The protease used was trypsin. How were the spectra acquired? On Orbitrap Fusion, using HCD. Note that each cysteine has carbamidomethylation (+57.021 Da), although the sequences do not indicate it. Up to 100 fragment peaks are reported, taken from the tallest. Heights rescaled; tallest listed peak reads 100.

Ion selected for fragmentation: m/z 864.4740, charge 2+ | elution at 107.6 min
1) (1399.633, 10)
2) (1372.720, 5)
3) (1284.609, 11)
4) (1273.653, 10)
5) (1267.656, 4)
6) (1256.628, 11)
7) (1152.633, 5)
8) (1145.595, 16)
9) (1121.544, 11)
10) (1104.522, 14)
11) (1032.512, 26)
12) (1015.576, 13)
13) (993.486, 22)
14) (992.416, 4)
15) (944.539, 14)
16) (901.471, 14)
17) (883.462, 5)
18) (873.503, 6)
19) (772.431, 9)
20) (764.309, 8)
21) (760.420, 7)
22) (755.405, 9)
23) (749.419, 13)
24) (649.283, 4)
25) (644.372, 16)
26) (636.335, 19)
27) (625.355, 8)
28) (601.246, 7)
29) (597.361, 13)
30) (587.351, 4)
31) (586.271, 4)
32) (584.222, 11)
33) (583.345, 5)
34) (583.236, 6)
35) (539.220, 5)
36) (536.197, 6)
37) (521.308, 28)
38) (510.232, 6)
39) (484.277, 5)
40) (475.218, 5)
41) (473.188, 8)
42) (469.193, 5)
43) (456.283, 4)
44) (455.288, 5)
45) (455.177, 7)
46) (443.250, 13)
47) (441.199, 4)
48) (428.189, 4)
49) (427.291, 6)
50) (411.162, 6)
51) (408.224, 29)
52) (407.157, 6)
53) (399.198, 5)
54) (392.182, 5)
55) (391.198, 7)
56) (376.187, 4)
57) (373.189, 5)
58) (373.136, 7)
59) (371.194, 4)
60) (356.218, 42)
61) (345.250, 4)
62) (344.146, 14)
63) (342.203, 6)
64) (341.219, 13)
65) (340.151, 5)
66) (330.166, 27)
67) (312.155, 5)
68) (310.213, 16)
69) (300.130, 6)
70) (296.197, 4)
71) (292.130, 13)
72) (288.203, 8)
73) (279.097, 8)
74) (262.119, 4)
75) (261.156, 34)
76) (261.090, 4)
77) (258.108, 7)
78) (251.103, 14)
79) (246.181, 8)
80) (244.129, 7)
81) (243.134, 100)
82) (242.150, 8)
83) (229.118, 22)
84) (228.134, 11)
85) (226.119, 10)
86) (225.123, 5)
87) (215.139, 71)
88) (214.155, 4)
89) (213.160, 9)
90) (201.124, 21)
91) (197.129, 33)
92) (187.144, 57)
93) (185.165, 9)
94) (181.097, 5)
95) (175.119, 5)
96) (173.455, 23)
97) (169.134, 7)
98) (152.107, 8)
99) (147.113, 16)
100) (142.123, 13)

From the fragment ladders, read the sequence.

The precursor at m/z 864.4740 with charge 2+ has a neutral mass of 1726.933 Da.

y ions, from the C-terminus, starting at water plus a proton (19.018):
y1 147.113: +128.095 = K
y2 246.181: +99.068 = V
y3 345.250: +99.069 = V
y5 587.351: +242.101 = possibly N + Q
y6 644.372: +57.021 = G
y7 772.431: +128.059 = Q
y8 901.471: +129.040 = E
y9 1032.512: +131.041 = M
y10 1145.595: +113.083 = L/I
y11 1273.653: +128.058 = Q
y12 1372.720: +99.067 = V
Subtract the last y ion from the whole peptide (MH+): 355.22 = an unresolved gap

Reading the b ions from the N-terminus, with a proton (1.007) as the start:
b2 243.134: +242.127 = possibly E + L/I, or K + N
b3 356.218: +113.084 = L/I
b4 455.288: +99.070 = V
b5 583.345: +128.057 = Q

Partial sequence: {242.127}LVQLMEQG{242.101}VVK. L = Leu or Ile.

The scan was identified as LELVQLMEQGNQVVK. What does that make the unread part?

The gap of 242.127 is LE, calculated 242.127.
The gap of 242.101 is NQ, calculated 242.102.
The whole peptide comes to 1726.929 Da, against 1726.933 measured.

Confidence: 0.99
Fragment annotation:
ion	m/z
y_1	147.11
a_2	215.14
b_2-H2O	225.12
b_2	243.13
y_2	246.18
int(QGN)	300.13
int(LVQ)	341.22
int(ELV)	342.20
y_3	345.25
b_3	356.22
int(QLM)	373.19
int(GNQV)	399.20
a_4	427.29
int(QGNQ)	428.19
b_4	455.29
y_4-NH3	456.28
b_5	583.35
y_5	587.35
y_6	644.37
y_7-NH3	755.41
y_7	772.43
y_8-H2O	883.46
y_8	901.47
y_9	1032.51
y_10	1145.60
y_11-NH3	1256.63
y_11	1273.65
y_12	1372.72
Likely co-fragmented peptide: LTLDYQEDLDLFNK/2 at m/z 863.93, with y_2 261.16, y_3 408.22, b_4 443.25, y_4 521.31, y_5 636.34, y_6 749.42, y_8 993.49, y_9 1121.54, y_10 1284.61, y_11 1399.63